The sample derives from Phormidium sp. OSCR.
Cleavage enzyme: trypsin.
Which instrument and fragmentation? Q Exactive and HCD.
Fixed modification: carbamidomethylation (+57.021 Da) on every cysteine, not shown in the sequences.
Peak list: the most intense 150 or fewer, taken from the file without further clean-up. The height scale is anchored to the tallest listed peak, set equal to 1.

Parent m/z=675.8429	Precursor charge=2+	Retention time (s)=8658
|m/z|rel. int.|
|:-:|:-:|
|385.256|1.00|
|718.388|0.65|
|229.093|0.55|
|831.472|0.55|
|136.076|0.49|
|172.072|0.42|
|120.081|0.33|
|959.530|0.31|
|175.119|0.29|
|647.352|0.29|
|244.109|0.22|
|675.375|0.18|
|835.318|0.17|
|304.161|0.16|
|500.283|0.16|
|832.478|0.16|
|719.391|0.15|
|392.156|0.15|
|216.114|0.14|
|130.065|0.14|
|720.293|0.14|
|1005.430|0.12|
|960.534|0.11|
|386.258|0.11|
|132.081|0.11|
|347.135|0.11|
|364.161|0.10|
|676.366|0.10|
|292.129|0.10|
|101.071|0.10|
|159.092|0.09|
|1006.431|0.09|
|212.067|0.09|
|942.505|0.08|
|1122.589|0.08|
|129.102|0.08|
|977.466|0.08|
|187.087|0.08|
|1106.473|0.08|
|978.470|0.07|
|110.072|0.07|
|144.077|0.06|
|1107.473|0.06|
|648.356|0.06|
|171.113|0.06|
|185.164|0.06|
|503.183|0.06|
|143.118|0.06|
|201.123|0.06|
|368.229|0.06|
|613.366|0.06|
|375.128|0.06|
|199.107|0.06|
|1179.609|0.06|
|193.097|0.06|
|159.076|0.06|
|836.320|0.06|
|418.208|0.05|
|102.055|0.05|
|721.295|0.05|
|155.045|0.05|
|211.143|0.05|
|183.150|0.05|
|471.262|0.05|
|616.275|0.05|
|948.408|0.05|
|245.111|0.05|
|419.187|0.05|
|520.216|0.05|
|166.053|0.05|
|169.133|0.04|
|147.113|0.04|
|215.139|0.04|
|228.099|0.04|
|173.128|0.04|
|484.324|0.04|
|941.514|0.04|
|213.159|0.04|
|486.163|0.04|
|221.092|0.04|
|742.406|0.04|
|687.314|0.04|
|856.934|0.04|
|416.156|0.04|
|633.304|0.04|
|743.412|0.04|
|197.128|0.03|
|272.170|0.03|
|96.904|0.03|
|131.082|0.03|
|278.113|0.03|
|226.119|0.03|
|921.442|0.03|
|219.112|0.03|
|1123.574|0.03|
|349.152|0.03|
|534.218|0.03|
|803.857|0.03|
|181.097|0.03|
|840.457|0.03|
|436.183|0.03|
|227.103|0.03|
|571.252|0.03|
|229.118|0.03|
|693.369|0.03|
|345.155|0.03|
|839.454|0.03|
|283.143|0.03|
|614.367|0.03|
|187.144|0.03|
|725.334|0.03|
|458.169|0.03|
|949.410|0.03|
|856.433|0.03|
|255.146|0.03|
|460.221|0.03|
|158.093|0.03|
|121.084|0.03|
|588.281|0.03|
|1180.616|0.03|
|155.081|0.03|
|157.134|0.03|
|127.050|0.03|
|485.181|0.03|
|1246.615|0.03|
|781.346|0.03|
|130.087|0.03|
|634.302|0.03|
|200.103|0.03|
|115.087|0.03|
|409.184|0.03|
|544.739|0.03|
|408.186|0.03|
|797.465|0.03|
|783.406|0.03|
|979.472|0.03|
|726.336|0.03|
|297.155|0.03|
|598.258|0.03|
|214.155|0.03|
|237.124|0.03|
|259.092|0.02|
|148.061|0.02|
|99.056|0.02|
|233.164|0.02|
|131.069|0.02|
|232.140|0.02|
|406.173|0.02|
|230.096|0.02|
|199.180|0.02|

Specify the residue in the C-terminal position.
Arginine, symbol R.

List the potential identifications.
NGGYQLAFDPIR
How sure: 0.99
Lower-ranked matches: none close

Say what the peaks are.
- y1 +R, 175.119
- y3 +PI, 385.256
- y4 +D, 500.283
- y5 +F, 647.352
- y6 +A, 718.388
- y7 +L, 831.472
- y8 +Q, 959.530
- y9 +Y, 1122.589
- y10 +G, 1179.609
- b2 +NG, 172.072
- b3 +G, 229.093
- b4 +Y, 392.156
- b5 +Q, 520.216
- b6 +L, 633.304
- y1-NH3, 158.093
- y3-NH3, 368.229
- y8-H2O, 941.514
- y8-NH3, 942.505
- y8-H2O++, 471.262
- b2-NH3, 155.045
- b3-NH3, 212.067
- b4-NH3, 375.128
- b6-NH3, 616.275
- b7-NH3, 687.314
- a2, 144.077
- a4, 364.161
- internal PI-CO, 183.150
- internal GY-CO, 193.097
- internal PI, 211.143
- internal AF, 219.112
- internal GY, 221.092
- internal GGY, 278.113
- internal YQ, 292.129
- internal GYQ, 349.152
- internal GGYQ, 406.173
- imm. Q, 101.071
- imm. F, 120.081
- imm. Y, 136.076
- imm. F isotope, 121.084
- b3 isotope, 230.096
- y3 isotope, 386.258
- b6 isotope, 634.302
- y5 isotope, 648.356
- y6 isotope, 719.391
- y7 isotope, 832.478
- y8 isotope, 960.534
- y10 isotope, 1180.616